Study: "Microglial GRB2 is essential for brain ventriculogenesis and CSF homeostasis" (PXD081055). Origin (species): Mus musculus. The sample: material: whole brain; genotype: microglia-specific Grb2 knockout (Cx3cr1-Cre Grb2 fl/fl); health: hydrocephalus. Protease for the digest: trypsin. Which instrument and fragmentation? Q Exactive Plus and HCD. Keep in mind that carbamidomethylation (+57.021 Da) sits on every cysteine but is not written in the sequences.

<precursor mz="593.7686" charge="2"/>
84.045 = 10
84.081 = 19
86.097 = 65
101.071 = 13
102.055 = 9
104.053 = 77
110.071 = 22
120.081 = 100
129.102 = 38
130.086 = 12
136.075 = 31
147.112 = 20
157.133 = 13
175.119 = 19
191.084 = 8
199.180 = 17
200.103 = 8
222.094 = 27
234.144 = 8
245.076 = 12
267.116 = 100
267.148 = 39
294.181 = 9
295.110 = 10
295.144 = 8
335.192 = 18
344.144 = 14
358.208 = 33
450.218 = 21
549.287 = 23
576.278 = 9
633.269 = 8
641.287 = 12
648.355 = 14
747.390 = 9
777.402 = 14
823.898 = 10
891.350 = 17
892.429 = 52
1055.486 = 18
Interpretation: MYDEVVDTSK - 0.99
Modified residues: none | Formula: C50H79N11O20S | Monoisotopic mass: 1185.5224 Da | Cleavages seen: 9 of 9 | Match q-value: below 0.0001 | Protein: Acetoacetyl-CoA synthetase (Aacs, Q9D2R0) | Residues: 76-85 | Taxon: Mus musculus | Residues whose order the peaks leave open: none
Explained peaks: E-H2O immonium = 84.045, K-NH3 immonium = 84.081, E immonium = 102.055, M immonium = 104.053, y1-H2O = 129.102, y1-NH3 = 130.086, Y immonium = 136.075, y1 = 147.112, y2 = 234.144, int. DE = 245.076, a2 = 267.116, b2 = 295.110, y3 = 335.192, int. DEV = 344.144, y4 = 450.218, y5 = 549.287, y6 = 648.355, y7 = 777.402, y8 = 892.429, y9 = 1055.486